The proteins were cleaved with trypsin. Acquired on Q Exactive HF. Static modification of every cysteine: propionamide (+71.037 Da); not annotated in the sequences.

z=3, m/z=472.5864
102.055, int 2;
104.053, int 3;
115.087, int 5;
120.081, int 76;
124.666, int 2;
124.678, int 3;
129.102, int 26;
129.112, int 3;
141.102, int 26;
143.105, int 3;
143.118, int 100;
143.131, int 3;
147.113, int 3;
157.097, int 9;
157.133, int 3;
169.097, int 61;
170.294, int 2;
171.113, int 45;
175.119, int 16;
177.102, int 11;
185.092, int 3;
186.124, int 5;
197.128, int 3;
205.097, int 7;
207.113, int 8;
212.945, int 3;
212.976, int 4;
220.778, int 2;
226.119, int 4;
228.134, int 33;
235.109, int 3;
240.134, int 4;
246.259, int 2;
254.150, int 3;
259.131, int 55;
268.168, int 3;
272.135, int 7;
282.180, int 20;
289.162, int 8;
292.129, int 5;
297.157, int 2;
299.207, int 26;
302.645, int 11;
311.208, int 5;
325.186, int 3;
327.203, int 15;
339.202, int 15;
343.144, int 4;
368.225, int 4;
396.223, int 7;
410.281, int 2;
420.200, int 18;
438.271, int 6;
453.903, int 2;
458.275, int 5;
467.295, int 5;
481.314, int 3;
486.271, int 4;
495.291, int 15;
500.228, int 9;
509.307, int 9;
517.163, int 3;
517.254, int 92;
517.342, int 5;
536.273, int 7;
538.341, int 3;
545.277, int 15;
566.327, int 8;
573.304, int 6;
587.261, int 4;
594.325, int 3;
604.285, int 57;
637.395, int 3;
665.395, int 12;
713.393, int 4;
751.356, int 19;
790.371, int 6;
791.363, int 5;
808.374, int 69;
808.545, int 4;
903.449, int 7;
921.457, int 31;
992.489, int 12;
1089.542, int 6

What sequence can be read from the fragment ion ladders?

The 3+ precursor ion, m/z 472.5864, has neutral mass 1414.737 Da.

For the y series, read from the C-terminus and start from water plus a proton (19.018):
y1 175.119: +156.101 = R
y2 289.162: +114.043 = N
y3 420.200: +131.038 = M
y4 517.254: +97.054 = P
y5 604.285: +87.031 = S
y6 751.356: +147.071 = F
y7 808.374: +57.018 = G
y8 921.457: +113.083 = L/I
y9 992.489: +71.032 = A
y10 1089.542: +97.053 = P
From the end of the y ladder to the whole peptide (MH+): 326.20 = residues left unassigned

From a start of one proton (1.007), the b ions read from the N-terminal end:
b2 171.113: +170.106 = a gap, perhaps A + V, or G + L/I
b3 228.134: +57.021 = G
b4 327.203: +99.069 = V
b6 495.291: +168.088 = a gap, perhaps A + P
b8 665.395: +170.104 = a gap, perhaps A + V, or G + L/I

That gives (170.106 Da)GVPALGFSPMNR; these steps do not settle the rest. L is written for L/I.

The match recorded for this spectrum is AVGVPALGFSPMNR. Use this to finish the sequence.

The gap of 170.106 is AV, calculated 170.106.
The whole peptide comes to 1414.739 Da, against 1414.737 measured.

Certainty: confident, 99%
Ion assignments: 104.05 [Imm-M]; 120.08 [Imm-F]; 129.10 [int(VG-CO)]; 129.11 [Imm-R]; 141.10 [int(PA-CO)]; 143.12 [a2]; 157.10 [int(VG)]; 169.10 [int(PA)]; 171.11 [b2]; 175.12 [y1]; 177.10 [int(GF-CO)]; 185.09 [int(SP)]; 197.13 [int(VP)]; 205.10 [int(GF)]; 207.11 [int(FS-CO)]; 228.13 [b3]; 235.11 [int(FS)]; 254.15 [int(GVP)]; 259.13 [y4++]; 272.14 [y2-NH3]; 282.18 [int(PAL)]; 289.16 [y2]; 292.13 [int(GFS)]; 299.21 [a4]; 302.65 [y5++]; 325.19 [int(GVPA)]; 327.20 [b4]; 339.20 [int(PALG)]; 343.14 [int(PMN)]; 420.20 [y3]; 467.30 [a6]; 486.27 [int(PALGF)]; 495.29 [b6]; 500.23 [y4-NH3]; 517.25 [y4]; 536.27 [y10-H2O++]; 545.28 [y10++]; 573.30 [int(PALGFS)]; 587.26 [y5-NH3]; 604.29 [y5]; 665.40 [b8]; 751.36 [y6]; 790.37 [y7-H2O]; 808.37 [y7]; 903.45 [y8-H2O]; 921.46 [y8]; 992.49 [y9]; 1089.54 [y10]